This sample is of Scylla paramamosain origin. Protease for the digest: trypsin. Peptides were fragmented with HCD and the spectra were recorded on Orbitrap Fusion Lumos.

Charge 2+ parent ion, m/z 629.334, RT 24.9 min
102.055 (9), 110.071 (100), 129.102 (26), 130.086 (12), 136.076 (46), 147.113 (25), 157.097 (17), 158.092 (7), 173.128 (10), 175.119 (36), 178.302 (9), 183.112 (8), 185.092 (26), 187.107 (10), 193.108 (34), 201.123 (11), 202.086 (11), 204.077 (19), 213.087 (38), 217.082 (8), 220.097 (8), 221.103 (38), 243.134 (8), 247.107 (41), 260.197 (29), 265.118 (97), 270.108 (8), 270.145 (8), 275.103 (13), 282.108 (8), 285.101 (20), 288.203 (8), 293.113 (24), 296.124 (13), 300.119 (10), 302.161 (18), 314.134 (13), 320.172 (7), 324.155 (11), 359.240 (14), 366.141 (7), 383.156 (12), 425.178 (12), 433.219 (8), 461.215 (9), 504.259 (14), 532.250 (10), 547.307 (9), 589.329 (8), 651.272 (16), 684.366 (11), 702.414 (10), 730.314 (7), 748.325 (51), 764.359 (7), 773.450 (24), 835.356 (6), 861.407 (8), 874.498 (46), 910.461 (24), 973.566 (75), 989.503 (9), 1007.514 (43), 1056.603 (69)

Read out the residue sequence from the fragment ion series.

The precursor is at m/z 629.334, its charge is 2+, and its neutral mass is 1256.653 Da.

Stepping through the y ions from the C-terminus, beginning from water plus a proton (19.018):
y1 175.119: +156.101 = R
y2 288.203: +113.084 = L/I
y3 359.240: +71.037 = A
y5 589.329: +230.089 = tentatively E + T, or M + V, order unknown
y6 702.414: +113.085 = L/I
y7 773.450: +71.036 = A
y8 874.498: +101.048 = T
y9 973.566: +99.068 = V
What remains between the final y ion and the whole peptide (MH+)? 284.09 = tentatively H + M(+15.99), order unknown

Reading, N- to C-terminus: <284.09>VTAL<230.089>ALR (unresolved stretches are given as masses). L is written for L/I.

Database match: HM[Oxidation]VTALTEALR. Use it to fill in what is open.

Gap 284.09 -> HM[Oxidation] (284.094)
Gap 230.089 -> TE (230.090)
The peptide's calculated mass is 1256.655 Da.

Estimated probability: 0.99
Assigned peaks:
175.119,y1
288.203,y2
359.240,y3
589.329,y5
702.414,y6
773.450,y7
874.498,y8
973.566,y9
285.101,b2
158.092,y1-NH3
1056.603,y10-CH4SO
221.103,b2-CH4SO
320.172,b3-CH4SO
102.055,immonium E
110.071,immonium H